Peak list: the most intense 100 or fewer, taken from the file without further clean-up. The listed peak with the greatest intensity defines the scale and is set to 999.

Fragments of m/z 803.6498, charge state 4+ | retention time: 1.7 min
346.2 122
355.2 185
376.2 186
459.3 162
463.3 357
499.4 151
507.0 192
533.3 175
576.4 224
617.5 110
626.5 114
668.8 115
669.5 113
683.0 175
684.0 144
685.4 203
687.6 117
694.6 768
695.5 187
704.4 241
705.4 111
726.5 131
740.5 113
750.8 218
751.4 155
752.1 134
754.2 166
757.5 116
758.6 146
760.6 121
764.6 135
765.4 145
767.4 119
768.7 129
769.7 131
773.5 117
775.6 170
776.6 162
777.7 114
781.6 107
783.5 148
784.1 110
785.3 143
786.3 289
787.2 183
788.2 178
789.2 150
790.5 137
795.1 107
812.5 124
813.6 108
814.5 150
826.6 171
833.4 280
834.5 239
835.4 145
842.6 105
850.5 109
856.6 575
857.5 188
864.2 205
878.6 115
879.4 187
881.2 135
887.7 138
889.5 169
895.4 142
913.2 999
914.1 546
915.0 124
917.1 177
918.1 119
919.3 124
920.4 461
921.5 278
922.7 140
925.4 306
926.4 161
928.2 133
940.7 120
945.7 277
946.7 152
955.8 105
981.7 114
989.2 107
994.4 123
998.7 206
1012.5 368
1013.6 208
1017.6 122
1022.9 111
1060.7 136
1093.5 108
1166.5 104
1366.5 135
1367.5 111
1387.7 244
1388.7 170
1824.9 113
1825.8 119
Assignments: y4 = 376.2, y5 +S = 463.3, y6 +I = 576.4, y7 +Q = 704.4, y8 +E = 833.4, y9 +S = 920.4, y14 = 1387.7, y14²⁺ = 694.6, y15²⁺ +I = 751.4, y17²⁺ +M[+15.9949]L = 881.2, y18²⁺ +E = 945.7, b3 +VVF = 346.2, b4 +L = 459.3, b8 = 994.4, b9 +V = 1093.5, b15²⁺ = 856.6, b16 +I = 1824.9, b16²⁺ = 913.2, y7 M+1 = 705.4, y9 M+1 = 921.5, y14 M+1 = 1388.7, b16 M+1 = 1825.8
Possible sequences:
1. VVFLPDYC[+57.0215]VSAAEM[+15.9949]LIPAADISEQISTAGK (high)
Precursor mass error: -4.0 ppm
Intensity explained: 34%
Backbone bonds with an ion: 14 of 29

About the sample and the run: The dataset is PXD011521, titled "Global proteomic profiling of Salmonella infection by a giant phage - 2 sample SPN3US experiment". The protease used was trypsin. Measured on LTQ Orbitrap Velos. MS2 resolution: low (0.5 m/z tolerance).